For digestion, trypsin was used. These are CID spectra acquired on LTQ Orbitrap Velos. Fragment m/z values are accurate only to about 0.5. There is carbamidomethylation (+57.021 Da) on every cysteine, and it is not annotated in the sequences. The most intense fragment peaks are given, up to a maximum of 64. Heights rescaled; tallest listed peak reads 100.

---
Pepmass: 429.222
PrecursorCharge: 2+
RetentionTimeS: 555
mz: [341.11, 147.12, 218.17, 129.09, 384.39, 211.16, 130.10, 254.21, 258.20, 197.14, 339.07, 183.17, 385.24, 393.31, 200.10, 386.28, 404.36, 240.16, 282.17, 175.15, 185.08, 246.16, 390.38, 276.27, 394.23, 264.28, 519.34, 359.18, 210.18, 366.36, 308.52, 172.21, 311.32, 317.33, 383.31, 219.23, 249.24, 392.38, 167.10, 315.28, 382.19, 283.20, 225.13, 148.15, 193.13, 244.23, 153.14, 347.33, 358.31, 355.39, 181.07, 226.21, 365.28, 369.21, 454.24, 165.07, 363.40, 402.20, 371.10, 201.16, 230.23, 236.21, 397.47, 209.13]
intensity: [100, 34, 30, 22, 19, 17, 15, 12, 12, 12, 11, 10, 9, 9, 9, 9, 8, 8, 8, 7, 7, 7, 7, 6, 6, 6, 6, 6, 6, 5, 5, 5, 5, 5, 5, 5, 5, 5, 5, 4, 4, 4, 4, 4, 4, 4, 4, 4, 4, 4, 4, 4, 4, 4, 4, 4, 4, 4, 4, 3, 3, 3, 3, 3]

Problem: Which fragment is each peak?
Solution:
mz,ion
147.12,y1
129.09,y1-18
258.20,y2-18
197.14,a2
339.07,b3
404.36,y3
276.27,y2
519.34,y4
225.13,b2
454.24,b4

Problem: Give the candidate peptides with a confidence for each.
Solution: (-17.03)-QLNDKEK [fairly high, 95%]

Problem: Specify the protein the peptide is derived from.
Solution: Homocysteine/cysteine synthase (MET17, P06106), residues 399 to 405.